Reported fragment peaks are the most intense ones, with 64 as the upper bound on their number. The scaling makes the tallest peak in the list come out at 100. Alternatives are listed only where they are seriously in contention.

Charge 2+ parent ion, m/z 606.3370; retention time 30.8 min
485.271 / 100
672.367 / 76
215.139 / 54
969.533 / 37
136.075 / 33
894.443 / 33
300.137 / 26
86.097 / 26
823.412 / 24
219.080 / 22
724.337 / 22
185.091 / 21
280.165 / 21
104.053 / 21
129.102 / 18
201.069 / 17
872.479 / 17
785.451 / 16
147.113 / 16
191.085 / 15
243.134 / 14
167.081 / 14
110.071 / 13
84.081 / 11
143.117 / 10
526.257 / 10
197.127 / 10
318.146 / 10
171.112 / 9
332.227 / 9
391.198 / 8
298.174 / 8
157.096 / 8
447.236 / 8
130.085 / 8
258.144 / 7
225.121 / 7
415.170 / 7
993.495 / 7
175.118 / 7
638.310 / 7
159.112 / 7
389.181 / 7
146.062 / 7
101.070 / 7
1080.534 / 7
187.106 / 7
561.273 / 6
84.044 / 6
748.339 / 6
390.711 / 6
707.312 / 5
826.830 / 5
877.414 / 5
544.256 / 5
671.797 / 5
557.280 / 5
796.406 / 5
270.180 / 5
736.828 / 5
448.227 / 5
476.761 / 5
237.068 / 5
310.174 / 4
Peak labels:
147.113,y1
332.227,y3
672.367,y6
785.451,y7
872.479,y8
969.533,y9
485.271,y9^2
243.134,b2
129.102,y1-H2O
130.085,y1-NH3
476.761,y9-NH3^2
225.121,b2-H2O
215.139,a2
157.096,int(PS-CO)
167.081,int(PS-H2O)
185.091,int(PS)
280.165,int(LPS-H2O)
298.174,int(LPS)
638.310,int(PSLPQD)
84.044,E-H2O immonium
84.081,K-NH3 immonium
86.097,L/I immonium
101.070,Q immonium
Ranked matches: {"ELPSLPQDGKK": "99%"}
Intensity explained: 54% | Cleavages seen: 6 of 10 | Precursor neutral mass: 1210.659 Da | Residues the ladder does not order: E1-L2, P6-D8, G9-K10

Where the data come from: Taxonomy: Maribacter sp. MAR_2009_72. Sample conditions: strain: MAR_2009_72 (DSM 29384); material: cells; medium: HaHa_100V with 0.3 g/L casamino acids; treatment: galactose; dose: 2 g/L; time: harvest at OD600 0.25. The peptides come from proteins digested with trypsin. Which instrument and fragmentation? Q Exactive HF and HCD.